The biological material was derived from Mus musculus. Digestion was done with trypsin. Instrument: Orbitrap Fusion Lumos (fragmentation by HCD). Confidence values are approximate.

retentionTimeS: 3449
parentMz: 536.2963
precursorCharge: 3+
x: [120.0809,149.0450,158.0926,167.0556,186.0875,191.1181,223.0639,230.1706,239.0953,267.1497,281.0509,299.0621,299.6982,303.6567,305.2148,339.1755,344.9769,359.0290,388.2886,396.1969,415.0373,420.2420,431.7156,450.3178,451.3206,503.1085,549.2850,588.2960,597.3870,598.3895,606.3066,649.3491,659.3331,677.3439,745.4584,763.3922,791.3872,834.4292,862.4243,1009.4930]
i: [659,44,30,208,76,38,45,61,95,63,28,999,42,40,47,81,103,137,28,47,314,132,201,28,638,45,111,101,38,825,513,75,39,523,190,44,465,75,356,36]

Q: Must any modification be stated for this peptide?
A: Affirmative: a TMTpro tag on the N-terminus and a TMTpro tag on K9.

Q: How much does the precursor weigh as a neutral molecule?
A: Using (m/z − 1.00728) × 3, the mass is 1605.867 Da.

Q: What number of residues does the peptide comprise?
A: Peptide length = 9 residues.

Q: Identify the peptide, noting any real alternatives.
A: (tmtpro)-DEGANAFFK(tmtpro)
Match probability: 0.99

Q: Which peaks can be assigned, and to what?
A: 120.0809 F immonium, 158.0926 AN-CO internal, 186.0875 AN internal, 299.6982 y2++, 305.2148 whole tag, 420.2420 b1, 451.3206 y1, 549.2850 b2, 588.2960 b3-H2O, 598.3895 y2, 606.3066 b3, 649.3491 a4, 659.3331 b4-H2O, 677.3439 b4, 745.4584 y3, 763.3922 a5, 791.3872 b5, 834.4292 a6, 862.4243 b6, 1009.4930 b7

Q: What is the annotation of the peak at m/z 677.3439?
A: m/z 677.3439 is b4: the first 4 residues (DEGA), charge 1+.

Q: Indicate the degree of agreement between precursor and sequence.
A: The error is +1.4 ppm relative to the theoretical m/z of 536.2955.

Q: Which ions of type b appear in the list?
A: b1, b2, b3, b4, b5, b6 and b7.